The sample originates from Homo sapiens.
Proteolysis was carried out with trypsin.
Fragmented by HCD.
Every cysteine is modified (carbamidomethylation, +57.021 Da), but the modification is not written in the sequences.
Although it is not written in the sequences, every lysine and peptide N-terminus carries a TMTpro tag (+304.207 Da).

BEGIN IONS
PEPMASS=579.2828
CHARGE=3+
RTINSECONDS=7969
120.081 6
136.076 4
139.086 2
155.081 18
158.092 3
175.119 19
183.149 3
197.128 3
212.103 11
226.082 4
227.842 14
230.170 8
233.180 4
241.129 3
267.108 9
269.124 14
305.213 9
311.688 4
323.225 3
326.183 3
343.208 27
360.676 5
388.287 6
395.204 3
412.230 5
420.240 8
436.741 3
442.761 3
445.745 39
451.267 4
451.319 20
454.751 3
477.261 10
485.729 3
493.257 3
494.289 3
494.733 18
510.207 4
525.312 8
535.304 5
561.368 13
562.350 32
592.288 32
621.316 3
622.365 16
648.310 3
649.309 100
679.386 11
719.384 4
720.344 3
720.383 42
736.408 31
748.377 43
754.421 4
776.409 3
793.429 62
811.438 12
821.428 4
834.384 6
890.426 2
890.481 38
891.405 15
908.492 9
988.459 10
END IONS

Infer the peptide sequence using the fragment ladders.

For the precursor at m/z 579.2828 in charge state 3+, the neutral mass is 1734.827 Da.

We read the y series from the C-terminus, starting from water plus a proton (19.018):
y1 175.119: +156.101 = R
y3 343.208: +168.089 = possibly A + P (order not shown)
y4 510.207: +166.999 = S(+79.97)
y6 720.344: +210.137 = possibly L/I + P (order not shown)
y 834.384: +114.040 = a gap consistent with N, or G + G
y 891.405: +57.021 = G
y 988.459: +97.054 = P
Step from the final y ion to the whole peptide (MH+): 747.37 = a gap that this step does not resolve

b ladder, starting at 1.007 for a proton, read from the N-terminus:
b1 420.240: +419.233 = D with the terminal +304.21
b2 477.261: +57.021 = G
b3 592.288: +115.027 = D
b4 649.309: +57.021 = G
b5 748.377: +99.068 = V

Together the steps give DGDGVPG{114.040}{210.137}S[Phospho]{168.089}R, with each open stretch written as its mass.

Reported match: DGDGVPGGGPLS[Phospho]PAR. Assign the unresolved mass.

GG weighs 114.043, for the gap of 114.040.
PL weighs 210.137, for the gap of 210.137.
PA weighs 168.090, for the gap of 168.089.
Calculated mass 1734.826 Da; observed 1734.827 Da.

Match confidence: high, 99%
Peak identities: 155.081 int. PG, 158.092 y1-NH3, 175.119 y1, 197.128 int. VP, 212.103 int. PGG, 269.124 int. PGGG, 305.213 tag ion, 311.688 y6-H3PO4²⁺, 326.183 y3-NH3, 343.208 y3, 360.676 y6²⁺, 412.230 y4-H3PO4, 420.240 b1, 445.745 y10-H3PO4²⁺, 477.261 b2, 485.729 y10-H2O²⁺, 494.733 y10²⁺, 510.207 y4, 525.312 y5-H3PO4, 592.288 b3, 621.316 a4, 622.365 y6-H3PO4, 649.309 b4, 679.386 y7-H3PO4, 720.344 y6, 720.383 a5, 736.408 y8-H3PO4, 748.377 b5, 793.429 y9-H3PO4, 834.384 y8, 890.481 y10-H3PO4, 891.405 y9, 988.459 y10